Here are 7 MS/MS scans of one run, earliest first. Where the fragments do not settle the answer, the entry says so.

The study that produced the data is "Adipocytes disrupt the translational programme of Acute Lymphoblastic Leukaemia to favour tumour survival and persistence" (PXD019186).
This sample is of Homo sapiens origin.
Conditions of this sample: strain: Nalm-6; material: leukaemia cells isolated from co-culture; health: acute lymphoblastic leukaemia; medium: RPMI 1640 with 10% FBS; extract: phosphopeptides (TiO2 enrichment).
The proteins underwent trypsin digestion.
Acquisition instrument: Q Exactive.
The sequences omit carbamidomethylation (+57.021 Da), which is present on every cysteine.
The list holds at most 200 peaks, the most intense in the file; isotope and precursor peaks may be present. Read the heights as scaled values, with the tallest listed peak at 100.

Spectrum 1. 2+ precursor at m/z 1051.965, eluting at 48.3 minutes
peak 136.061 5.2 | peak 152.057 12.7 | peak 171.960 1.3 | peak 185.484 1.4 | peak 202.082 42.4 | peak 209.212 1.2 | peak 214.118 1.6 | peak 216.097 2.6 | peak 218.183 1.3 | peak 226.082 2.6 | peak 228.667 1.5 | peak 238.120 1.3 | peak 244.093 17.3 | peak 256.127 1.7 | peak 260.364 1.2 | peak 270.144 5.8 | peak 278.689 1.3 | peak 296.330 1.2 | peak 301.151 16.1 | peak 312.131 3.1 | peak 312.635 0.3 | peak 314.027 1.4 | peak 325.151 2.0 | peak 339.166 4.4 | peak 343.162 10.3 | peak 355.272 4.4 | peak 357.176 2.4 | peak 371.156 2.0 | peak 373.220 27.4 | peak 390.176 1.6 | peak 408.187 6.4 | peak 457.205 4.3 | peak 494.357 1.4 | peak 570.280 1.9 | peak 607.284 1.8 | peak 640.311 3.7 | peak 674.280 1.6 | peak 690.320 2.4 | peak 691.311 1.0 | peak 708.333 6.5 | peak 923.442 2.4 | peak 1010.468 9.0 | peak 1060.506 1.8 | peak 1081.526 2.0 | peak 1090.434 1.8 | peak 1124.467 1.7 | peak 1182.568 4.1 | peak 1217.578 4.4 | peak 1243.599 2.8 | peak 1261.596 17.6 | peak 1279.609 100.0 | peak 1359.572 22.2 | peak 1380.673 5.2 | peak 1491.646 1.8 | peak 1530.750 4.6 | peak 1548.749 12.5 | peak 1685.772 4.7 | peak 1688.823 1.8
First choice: SNVSS(ph)PATPTASSSSSTTPTR, 0.85; alternatively SNVS(ph)SPATPTASSSSSTTPTR, 0.10
The doubt is over which residue is modified.
Peak identities, taking the likeliest candidate: b2 (202.082); internal NV (214.118); internal PAT (270.144); b3 (301.151); internal PTAS (357.176); b4-NH3 (371.156); y3 (373.220); b5-H3PO4 (457.205); y13^2+ (640.311); y9 (923.442); y10 (1010.468); y12 (1182.568); y13-H2O (1261.596); y13 (1279.609); y14 (1380.673); y16-H2O (1530.750); y16 (1548.749)

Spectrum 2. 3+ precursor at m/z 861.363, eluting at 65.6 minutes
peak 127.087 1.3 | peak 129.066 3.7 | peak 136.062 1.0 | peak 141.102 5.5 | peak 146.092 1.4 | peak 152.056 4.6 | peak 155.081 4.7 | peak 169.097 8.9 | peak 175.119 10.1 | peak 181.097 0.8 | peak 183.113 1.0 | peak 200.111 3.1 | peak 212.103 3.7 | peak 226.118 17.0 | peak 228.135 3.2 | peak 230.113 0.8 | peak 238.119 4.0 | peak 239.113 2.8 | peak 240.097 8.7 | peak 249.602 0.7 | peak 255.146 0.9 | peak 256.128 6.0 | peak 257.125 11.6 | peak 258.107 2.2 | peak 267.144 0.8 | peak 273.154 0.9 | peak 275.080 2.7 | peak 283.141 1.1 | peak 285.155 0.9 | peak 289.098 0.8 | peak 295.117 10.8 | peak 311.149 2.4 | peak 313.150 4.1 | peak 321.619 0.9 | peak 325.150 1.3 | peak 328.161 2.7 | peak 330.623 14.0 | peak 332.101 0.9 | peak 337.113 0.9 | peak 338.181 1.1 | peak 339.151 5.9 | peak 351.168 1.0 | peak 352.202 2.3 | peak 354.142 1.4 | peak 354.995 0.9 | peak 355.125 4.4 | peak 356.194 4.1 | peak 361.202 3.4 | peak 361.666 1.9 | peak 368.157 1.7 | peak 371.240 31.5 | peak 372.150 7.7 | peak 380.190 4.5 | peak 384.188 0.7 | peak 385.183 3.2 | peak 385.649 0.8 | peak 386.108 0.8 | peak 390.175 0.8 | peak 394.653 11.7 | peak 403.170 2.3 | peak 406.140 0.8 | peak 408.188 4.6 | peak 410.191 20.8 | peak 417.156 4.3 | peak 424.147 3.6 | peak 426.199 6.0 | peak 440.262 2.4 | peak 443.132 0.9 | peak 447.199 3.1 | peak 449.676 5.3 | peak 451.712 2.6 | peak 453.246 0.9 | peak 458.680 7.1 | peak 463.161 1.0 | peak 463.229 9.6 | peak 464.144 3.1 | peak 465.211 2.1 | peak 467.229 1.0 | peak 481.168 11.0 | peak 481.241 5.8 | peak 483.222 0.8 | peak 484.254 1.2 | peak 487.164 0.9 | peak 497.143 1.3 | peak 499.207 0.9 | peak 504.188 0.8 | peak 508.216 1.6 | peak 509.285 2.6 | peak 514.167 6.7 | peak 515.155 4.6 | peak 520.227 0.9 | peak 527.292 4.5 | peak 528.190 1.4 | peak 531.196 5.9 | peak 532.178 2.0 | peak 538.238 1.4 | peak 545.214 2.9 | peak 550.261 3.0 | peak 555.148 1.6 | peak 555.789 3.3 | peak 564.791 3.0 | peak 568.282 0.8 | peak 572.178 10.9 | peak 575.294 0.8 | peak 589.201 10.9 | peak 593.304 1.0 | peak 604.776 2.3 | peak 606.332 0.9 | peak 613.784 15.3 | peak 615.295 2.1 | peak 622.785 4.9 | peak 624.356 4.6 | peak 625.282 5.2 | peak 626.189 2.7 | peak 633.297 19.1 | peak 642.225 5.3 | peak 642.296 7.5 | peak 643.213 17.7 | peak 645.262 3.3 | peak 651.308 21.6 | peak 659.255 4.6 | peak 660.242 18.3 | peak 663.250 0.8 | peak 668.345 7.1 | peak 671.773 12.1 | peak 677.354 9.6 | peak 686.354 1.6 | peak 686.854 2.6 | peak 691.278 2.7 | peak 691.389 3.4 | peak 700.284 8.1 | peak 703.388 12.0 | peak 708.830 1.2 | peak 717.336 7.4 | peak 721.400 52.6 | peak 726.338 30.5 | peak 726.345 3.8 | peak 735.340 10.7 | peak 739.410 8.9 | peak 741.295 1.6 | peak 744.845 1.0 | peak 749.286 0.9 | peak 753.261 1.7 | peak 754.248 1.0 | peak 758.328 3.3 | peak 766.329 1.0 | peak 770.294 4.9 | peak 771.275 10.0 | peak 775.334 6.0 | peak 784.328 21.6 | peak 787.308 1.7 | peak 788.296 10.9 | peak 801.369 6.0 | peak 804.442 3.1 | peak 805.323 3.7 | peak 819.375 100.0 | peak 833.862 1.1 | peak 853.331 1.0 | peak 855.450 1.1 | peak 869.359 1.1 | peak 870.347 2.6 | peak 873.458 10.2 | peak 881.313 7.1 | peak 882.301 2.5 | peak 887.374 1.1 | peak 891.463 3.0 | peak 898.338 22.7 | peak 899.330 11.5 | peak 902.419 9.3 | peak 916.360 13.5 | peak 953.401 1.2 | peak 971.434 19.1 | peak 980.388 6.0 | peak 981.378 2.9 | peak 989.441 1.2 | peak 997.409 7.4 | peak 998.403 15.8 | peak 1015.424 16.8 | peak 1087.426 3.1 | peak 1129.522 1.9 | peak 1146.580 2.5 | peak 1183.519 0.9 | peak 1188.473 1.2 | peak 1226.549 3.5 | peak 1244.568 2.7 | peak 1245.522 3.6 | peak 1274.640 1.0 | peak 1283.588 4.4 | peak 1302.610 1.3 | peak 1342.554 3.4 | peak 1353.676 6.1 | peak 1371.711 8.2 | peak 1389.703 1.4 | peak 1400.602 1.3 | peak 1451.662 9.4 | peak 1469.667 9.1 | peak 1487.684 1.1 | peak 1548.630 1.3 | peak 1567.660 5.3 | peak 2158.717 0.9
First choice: QENCGAQQVPAGPGTST(ph)PPSS(ph)PVR, 0.65; alternatively QENCGAQQVPAGPGTST(ph)PPS(ph)SPVR, 0.20; alternatively QENCGAQQVPAGPGTS(ph)TPPSS(ph)PVR, 0.10
The doubt is over which residue is modified.
Peak identities, taking the likeliest candidate: internal GP-CO (127.087); internal GA (129.066); internal PA-CO (141.102); internal GP (155.081); internal PA (169.097); y1 (175.119); internal GPG (212.103); internal PAG (226.118); internal QV (228.135); a2 (230.113); internal PGT-H2O (238.119); b2-H2O (240.097); internal PGT (256.128); internal QQ (257.125); b2 (258.107); internal NC (275.080); internal AGPG (283.141); internal CGA (289.098); internal GPGT (313.150); internal AQQ (328.161); internal NCG (332.101); b3-H2O (354.142); b3-NH3 (355.125); internal QQV (356.194); y7-H3PO4^2+ (361.202); y6^2+ (361.666); y3 (371.240); b3 (372.150); internal PAGPG (380.190); internal GAQQ (385.183); y7^2+ (410.191); internal CGAQ (417.156); y4-H3PO4 (440.262); y8-H3PO4^2+ (451.712); internal QQVP (453.246); internal ST(ph)PP (463.161); internal PAGPGT (481.241); a4 (504.188); b4-H2O (514.167); b4-NH3 (515.155); y4-H2O (520.227); y5-H3PO4 (527.292); b4 (532.178); y4 (538.238); b5-NH3 (572.178); b5 (589.201); y12-H3PO4^2+ (622.785); y6-H3PO4 (624.356); y5 (625.282); b6-H2O (642.225); b6-NH3 (643.213); internal PPSS(ph)PV (645.262); y13-H3PO4^2+ (651.308); b6 (660.242); y12-NH3^2+ (663.250); y12^2+ (671.773); y13-H2O^2+ (691.278); y13^2+ (700.284); y7-H3PO4 (721.400); y15-H3PO4^2+ (735.340); b7-H2O (770.294); b7-NH3 (771.275); y15-H2O^2+ (775.334); y15^2+ (784.328); b7 (788.296); y7-H2O (801.369); y7 (819.375); y16^2+ (833.862); b8-H2O (898.338); b8-NH3 (899.330); y8-H3PO4 (902.419); b8 (916.360); y18-NH3^2+ (953.401); y9-H3PO4 (989.441); b9-H2O (997.409); b9-NH3 (998.403); b9 (1015.424); y9 (1087.426); b11 (1183.519); y10 (1188.473); y12-H3PO4 (1244.568); y12 (1342.554); y15-H3PO4 (1469.667); y15 (1567.660)

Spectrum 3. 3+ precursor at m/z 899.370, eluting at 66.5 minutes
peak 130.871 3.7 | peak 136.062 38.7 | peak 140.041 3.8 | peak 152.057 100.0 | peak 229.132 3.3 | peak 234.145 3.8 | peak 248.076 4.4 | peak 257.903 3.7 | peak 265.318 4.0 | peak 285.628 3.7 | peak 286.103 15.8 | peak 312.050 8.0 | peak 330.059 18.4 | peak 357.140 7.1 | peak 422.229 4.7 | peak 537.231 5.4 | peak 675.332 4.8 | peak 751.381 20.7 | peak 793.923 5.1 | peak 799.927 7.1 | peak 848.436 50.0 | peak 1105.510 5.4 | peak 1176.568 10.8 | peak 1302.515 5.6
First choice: DTSATS(ph)QSVNGS(ph)PQAEQPSLESTSK, 0.15; alternatively DTS(ph)ATSQSVNGS(ph)PQAEQPSLESTSK, 0.10; alternatively DTSATSQS(ph)VNGS(ph)PQAEQPSLESTSK, 0.10; alternatively DT(ph)SATSQSVNGS(ph)PQAEQPSLESTSK, 0.05; alternatively something else, 0.60
The doubt is over which residue is modified.
Peak identities, taking the likeliest candidate: y2 (234.145); b3-H2O (286.103); b4-H2O (357.140); y4 (422.229); y7 (751.381); y8 (848.436); y11 (1176.568)

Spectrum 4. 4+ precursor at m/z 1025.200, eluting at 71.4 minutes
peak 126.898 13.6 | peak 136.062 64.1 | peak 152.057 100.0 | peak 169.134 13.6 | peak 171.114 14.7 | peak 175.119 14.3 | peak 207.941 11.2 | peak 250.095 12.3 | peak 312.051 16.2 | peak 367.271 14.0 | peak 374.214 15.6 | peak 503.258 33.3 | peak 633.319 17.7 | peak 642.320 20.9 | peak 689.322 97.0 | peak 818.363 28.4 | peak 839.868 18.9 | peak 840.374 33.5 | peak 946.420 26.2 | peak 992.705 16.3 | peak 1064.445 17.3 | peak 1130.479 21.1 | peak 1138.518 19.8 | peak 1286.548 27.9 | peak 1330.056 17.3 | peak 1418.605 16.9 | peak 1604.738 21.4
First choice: T(ph)PVKLESIDGNEEESMKENSGPVENGVSDQEGEEQAR, 0.30; alternatively TPVKLES(ph)IDGNEEESMKENSGPVENGVSDQEGEEQAR, 0.10; alternatively TPVKLESIDGNEEESMKENSGPVENGVS(ph)DQEGEEQAR, 0.10; alternatively something else, 0.50
The doubt is over which residue is modified.
Peak identities, taking the likeliest candidate: y1 (175.119); y3 (374.214); y4 (503.258); b12-H3PO4^2+ (633.319); y6 (689.322); y7 (818.363); y8 (946.420); y10-H2O (1130.479); y12-H2O (1286.548); y13 (1418.605)

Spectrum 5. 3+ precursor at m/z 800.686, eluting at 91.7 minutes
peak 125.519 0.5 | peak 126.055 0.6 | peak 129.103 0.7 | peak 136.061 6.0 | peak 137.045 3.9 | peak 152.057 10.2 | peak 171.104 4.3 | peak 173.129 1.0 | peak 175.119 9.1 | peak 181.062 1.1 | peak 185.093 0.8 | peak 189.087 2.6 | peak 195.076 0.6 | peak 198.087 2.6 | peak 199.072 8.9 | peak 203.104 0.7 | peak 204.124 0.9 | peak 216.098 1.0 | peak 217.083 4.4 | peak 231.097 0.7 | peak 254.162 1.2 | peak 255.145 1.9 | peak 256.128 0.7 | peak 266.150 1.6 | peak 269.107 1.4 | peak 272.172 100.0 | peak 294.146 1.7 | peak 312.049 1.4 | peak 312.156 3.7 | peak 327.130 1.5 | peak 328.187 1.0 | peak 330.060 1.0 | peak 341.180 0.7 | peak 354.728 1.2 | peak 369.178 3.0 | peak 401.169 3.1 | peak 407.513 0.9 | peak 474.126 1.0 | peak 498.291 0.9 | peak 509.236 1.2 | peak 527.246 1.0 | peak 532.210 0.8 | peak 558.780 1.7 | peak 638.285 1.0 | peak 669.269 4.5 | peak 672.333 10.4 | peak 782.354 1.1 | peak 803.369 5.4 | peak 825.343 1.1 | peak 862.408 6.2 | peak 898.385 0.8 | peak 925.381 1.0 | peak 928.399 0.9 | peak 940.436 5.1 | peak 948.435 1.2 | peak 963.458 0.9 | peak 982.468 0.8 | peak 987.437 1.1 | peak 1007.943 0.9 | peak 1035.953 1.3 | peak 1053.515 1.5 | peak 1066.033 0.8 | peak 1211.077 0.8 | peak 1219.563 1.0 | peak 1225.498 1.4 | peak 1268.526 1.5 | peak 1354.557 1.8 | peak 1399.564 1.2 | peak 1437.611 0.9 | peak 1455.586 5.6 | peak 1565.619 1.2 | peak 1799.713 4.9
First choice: ESLGGTETEY(ph)SLLHMPSTDPR, 0.50; alternatively ESLGGT(ph)ETEYSLLHMPSTDPR, 0.15; alternatively ESLGGTETEYS(ph)LLHMPSTDPR, 0.15; alternatively ESLGGTET(ph)EYSLLHMPSTDPR, 0.05
The doubt is over which residue is modified.
Peak identities, taking the likeliest candidate: y1 (175.119); internal PS (185.093); a2 (189.087); internal GGT-H2O (198.087); b2-H2O (199.072); internal TE-CO (203.104); internal GGT (216.098); b2 (217.083); internal TE (231.097); y2-H2O (254.162); y2-NH3 (255.145); internal HM (269.107); y2 (272.172); b3-H2O (312.156); b4-H2O (369.178); internal PSTD (401.169); internal TEY(ph) (474.126); b6-H2O (527.246); y6 (672.333); y7 (803.369); y15^2+ (928.399); y8 (940.436); y18^2+ (1035.953); y9 (1053.515)

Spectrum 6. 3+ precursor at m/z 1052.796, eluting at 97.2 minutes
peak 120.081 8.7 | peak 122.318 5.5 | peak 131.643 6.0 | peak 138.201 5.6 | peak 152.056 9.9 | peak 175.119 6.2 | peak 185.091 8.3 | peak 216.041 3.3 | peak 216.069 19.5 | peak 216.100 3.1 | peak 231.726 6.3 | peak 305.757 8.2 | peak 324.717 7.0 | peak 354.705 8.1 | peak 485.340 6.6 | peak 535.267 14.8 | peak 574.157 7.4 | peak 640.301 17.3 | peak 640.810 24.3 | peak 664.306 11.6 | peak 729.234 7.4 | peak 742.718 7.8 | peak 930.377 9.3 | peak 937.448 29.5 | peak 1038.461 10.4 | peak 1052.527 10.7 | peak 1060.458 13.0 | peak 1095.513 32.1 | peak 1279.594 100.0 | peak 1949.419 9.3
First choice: VSPSSTEADGELYVFNT(ph)PSGTSSVETQMR, 0.25; alternatively VS(ph)PSSTEADGELYVFNTPSGTSSVETQMR, 0.25; alternatively VSPSSTEADGELY(ph)VFNTPSGTSSVETQMR, 0.20; alternatively VSPS(ph)STEADGELYVFNTPSGTSSVETQMR, 0.05; alternatively something else, 0.25
The doubt is over which residue is modified.
Peak identities, taking the likeliest candidate: imm. F (120.081); y1 (175.119); internal SP (185.091); y4 (535.267); y12^2+ (640.301); y5 (664.306); y8 (937.448); b11 (1060.458); y10 (1095.513); y12 (1279.594)

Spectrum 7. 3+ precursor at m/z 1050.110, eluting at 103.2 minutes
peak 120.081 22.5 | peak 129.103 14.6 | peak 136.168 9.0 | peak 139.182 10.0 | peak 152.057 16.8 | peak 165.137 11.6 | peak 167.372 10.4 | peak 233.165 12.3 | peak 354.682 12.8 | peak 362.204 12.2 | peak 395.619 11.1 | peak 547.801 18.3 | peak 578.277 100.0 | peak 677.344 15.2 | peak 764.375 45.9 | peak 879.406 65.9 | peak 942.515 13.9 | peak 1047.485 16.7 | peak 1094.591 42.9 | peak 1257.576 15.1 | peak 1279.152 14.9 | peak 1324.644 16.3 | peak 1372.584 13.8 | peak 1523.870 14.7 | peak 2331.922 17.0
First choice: LFS(ph)GTQISTIAESEDSQES(ph)VDSVTDSQK, 0.15; alternatively LFSGTQIS(ph)TIAESEDSQES(ph)VDSVTDSQK, 0.10; alternatively LFSGTQISTIAESEDS(ph)QES(ph)VDSVTDSQK, 0.10; alternatively LFSGT(ph)QISTIAESEDSQES(ph)VDSVTDSQK, 0.05; alternatively something else, 0.60
The doubt is over which residue is modified.
Peak identities, taking the likeliest candidate: imm. F (120.081); y1-H2O (129.103); a2 (233.165); y3 (362.204); y5 (578.277); y6 (677.344); y7 (764.375); y8 (879.406); y10-H3PO4 (1047.485)